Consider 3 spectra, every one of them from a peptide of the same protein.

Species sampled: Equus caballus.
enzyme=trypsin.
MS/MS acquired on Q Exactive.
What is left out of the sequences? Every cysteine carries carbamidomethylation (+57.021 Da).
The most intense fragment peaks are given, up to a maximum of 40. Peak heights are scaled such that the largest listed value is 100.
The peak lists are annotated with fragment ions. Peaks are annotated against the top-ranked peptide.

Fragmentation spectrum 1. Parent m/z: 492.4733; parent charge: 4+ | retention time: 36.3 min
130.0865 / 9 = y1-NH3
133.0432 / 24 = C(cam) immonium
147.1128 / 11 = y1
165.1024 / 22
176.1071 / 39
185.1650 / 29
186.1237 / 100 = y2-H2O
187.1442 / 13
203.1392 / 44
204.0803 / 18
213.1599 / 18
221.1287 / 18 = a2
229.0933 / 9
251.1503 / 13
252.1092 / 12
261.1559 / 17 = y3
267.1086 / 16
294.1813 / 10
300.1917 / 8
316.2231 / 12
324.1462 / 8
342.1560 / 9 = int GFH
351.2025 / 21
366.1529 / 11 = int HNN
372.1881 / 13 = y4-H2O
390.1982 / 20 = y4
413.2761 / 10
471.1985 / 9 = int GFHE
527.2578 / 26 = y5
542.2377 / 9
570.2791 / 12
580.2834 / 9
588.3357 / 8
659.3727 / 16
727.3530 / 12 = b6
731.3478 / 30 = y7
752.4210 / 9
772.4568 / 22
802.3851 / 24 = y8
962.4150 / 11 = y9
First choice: FTIHNNMFCAGFHEGGK
Confidence: 99%
Other contenders: none close

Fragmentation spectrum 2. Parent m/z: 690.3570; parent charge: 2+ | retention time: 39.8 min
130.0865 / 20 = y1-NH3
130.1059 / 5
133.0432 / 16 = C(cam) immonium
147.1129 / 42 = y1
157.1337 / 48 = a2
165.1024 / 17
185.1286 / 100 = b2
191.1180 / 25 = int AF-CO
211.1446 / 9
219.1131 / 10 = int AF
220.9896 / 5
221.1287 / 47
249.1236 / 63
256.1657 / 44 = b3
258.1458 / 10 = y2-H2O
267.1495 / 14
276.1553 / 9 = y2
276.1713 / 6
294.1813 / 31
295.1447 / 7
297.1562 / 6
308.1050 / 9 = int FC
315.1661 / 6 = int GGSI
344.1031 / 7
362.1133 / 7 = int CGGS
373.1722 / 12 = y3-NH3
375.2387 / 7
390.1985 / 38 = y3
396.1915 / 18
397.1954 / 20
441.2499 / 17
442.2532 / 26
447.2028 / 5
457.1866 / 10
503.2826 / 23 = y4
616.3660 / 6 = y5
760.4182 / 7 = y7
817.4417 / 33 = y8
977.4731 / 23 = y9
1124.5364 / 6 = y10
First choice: IAAFCGGSIINEK
Confidence: 99%
Other contenders: none close

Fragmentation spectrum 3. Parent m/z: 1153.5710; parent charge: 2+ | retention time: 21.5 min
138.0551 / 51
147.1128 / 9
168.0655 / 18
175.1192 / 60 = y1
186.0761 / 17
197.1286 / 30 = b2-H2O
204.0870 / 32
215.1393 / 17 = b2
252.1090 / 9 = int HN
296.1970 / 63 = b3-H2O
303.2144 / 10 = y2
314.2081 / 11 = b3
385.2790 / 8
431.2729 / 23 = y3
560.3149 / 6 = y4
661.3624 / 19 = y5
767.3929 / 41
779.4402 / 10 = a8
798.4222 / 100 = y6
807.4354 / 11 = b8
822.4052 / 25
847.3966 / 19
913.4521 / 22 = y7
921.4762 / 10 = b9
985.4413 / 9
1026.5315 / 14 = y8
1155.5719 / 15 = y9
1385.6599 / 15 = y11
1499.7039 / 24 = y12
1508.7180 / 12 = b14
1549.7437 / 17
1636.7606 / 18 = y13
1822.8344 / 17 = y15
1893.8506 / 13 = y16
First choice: ITVVAGEHNTEEIDHTEQKR
Confidence: 99%
Other contenders: none close

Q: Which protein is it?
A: Coagulation factor IX (F9, F6RFT9).

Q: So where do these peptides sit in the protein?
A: IAAFCGGSIINEK (244-256), ITVVAGEHNTEEIDHTEQKR (271-290), FTIHNNMFCAGFHEGGK (384-400).

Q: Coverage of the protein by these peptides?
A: 50 of 457 residues (11%).